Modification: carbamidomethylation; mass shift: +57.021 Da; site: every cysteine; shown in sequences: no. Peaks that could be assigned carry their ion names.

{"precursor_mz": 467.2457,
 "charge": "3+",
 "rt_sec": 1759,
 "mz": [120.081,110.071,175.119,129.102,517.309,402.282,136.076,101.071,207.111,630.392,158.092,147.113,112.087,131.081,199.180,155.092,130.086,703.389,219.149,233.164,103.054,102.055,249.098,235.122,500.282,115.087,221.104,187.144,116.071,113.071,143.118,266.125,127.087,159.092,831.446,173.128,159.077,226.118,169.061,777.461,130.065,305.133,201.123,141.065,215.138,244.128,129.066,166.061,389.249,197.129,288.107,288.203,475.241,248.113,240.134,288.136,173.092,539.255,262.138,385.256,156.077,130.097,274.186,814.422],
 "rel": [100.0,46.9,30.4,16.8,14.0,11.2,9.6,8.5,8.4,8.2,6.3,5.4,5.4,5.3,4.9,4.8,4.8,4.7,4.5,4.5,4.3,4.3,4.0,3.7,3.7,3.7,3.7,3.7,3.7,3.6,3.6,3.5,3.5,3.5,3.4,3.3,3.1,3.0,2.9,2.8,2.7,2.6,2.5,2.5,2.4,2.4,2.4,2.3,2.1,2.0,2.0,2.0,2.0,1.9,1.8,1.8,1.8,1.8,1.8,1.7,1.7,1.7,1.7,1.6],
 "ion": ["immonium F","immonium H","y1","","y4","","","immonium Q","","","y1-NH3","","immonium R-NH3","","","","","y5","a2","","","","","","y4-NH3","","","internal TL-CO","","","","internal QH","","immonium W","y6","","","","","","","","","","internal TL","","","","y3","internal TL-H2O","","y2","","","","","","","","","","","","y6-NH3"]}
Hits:
* VFGQHQWQTLR, probability 99%
Formula: C64H94N20O16 | Bond coverage: 6 of 10 | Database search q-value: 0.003 | Measured neutral mass: 1398.715 Da | Residues the ladder does not order: V1-H5

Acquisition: The digestion used trypsin. These are HCD spectra.